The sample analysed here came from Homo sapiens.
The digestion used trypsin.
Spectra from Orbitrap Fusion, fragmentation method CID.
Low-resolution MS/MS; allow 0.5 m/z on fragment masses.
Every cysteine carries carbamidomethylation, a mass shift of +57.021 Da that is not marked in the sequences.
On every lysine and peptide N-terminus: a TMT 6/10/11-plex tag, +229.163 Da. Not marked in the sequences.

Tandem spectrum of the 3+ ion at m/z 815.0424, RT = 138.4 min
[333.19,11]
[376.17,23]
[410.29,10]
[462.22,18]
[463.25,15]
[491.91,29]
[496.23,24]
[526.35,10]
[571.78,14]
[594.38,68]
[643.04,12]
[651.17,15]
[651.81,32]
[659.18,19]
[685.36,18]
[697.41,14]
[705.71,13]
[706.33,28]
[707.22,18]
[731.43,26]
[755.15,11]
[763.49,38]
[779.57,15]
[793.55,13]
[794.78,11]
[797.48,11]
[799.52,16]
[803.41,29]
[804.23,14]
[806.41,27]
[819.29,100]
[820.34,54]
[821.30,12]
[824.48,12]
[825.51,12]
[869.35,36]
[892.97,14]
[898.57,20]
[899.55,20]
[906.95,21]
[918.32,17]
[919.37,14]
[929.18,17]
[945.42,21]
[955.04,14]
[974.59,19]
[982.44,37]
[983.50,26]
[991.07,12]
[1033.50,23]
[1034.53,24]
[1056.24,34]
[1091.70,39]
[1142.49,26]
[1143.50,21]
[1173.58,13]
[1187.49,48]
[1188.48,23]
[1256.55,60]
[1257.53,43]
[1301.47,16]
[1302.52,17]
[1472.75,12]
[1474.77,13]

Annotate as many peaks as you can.
- y3+, 333.19
- y6++ or b5++, 410.29
- b2+, 462.22
- y4+, 496.23
- y10++, 594.38
- y11++, 651.17
- y5+, 659.18
- b10++, 705.71
- b4+, 706.33
- y12++, 731.43
- b11++, 763.49
- y6+, 819.29
- y6+ isotope, 820.34
- y14++, 869.35
- b13++, 892.97
- y7+, 918.32
- b14++, 974.59
- b6+, 982.44
- b6+ isotope, 983.50
- y8+, 1033.50
- b15++, 1056.24
- b16++, 1091.70
- b7+, 1142.49
- b7+ isotope, 1143.50
- y10+, 1187.49
- y10+ isotope, 1188.48
- b8+, 1256.55
- b8+ isotope, 1257.53
- y11+, 1301.47
- y11+ isotope, 1302.52

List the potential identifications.
TMPFLYCNPGDVCYYASR
How sure: secure

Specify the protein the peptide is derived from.
Collagen alpha-2(IV) chain (COL4A2, P08572), residues 1543 to 1560.

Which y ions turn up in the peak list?
y3, y4, y5, y6, y7, y8, y10, y11, y12 and y14.